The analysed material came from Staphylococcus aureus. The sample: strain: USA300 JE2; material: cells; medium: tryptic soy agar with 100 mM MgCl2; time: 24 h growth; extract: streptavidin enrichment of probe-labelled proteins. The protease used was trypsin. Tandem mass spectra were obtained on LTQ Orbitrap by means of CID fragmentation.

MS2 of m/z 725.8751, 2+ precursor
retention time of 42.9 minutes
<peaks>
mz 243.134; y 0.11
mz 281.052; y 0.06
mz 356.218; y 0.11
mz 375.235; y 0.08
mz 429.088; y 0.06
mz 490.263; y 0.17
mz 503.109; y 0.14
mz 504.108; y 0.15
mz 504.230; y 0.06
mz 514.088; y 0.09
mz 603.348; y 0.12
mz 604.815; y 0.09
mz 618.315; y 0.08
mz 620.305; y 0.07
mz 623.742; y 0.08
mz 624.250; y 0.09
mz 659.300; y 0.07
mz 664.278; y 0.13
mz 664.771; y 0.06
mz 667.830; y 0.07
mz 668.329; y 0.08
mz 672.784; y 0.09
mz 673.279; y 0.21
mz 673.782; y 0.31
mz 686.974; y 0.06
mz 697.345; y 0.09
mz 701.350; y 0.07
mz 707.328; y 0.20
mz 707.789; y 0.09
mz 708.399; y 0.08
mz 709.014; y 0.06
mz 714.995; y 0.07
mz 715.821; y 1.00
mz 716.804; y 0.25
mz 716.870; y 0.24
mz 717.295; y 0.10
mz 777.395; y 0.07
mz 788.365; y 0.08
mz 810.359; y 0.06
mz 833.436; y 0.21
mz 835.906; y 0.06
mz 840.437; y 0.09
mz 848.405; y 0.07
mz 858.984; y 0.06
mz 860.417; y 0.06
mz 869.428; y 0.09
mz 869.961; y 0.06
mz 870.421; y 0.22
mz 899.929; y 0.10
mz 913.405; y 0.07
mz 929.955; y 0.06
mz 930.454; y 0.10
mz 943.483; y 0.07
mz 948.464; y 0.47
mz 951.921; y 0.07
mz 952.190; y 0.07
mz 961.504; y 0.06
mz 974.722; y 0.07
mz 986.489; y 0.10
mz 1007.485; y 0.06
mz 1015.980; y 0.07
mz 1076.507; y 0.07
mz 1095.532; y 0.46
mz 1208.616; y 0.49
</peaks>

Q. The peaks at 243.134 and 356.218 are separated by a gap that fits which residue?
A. That is a gap of 113.084, so it matches leucine or isoleucine (L/I) (residue mass 113.084).

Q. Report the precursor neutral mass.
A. (m/z − 1.00728) × 2 = 1449.736 Da.

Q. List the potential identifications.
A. IELFDTEIDSIR (confidence 99%)

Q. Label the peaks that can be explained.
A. 1208.616 is y10; 948.464 is y8; 1095.532 is y9; 716.870 is parent-H2O++; 833.436 is y7; 490.263 is y4; 603.348 is y5; 356.218 is b3; 243.134 is b2; 930.454 is y8-H2O; 604.815 is y10++; 618.315 is b5; 375.235 is y3; 943.483 is b8-H2O; 1076.507 is b9; 701.350 is b6-H2O; 848.405 is b7